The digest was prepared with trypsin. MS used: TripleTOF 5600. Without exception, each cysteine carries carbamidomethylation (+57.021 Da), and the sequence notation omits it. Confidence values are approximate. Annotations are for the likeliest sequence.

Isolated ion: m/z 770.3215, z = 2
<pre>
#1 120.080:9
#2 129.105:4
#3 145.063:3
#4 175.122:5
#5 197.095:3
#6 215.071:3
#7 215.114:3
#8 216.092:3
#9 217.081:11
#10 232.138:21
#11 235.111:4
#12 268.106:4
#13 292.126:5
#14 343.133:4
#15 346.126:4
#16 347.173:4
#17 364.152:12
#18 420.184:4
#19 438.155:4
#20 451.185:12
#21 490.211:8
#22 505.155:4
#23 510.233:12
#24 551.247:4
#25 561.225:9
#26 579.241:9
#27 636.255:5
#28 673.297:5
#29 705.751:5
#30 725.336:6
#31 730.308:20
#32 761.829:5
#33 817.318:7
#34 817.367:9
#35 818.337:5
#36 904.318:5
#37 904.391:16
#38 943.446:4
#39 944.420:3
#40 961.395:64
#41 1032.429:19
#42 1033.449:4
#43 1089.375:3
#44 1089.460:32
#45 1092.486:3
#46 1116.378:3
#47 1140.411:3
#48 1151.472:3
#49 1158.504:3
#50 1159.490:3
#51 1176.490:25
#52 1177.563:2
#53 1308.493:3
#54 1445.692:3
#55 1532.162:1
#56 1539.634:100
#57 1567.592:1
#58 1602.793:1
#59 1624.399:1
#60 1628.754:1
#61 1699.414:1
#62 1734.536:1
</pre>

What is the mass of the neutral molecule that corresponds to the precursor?
The calculation (m/z − 1.00728) × 2 returns 1538.628 Da.

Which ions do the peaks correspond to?
y1 = 175.122; y2 = 232.138; y3 = 347.173; y4 = 510.233; y5 = 673.297; y6 = 730.308; y8 = 904.391; y9 = 961.395; y10 = 1032.429; y11 = 1089.460; y12 = 1176.490; b2 = 217.081; b3 = 364.152; b4 = 451.185; b6 = 579.241; b7 = 636.255; b13 = 1308.493; y2-NH3 = 215.114; y12-H2O = 1158.504; b6-H2O = 561.225; a6 = 551.247; precursor = 1539.634; immonium F = 120.080

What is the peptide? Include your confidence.
TN(deam)FSGAGSSGYYDGR (confident, 98%)

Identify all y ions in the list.
y1, y2, y3, y4, y5, y6, y8, y9, y10, y11 and y12.

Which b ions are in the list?
b2, b3, b4, b6, b7 and b13.

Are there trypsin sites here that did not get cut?
None.

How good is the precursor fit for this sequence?
With a calculated m/z of 770.3210, the error comes to +0.7 ppm.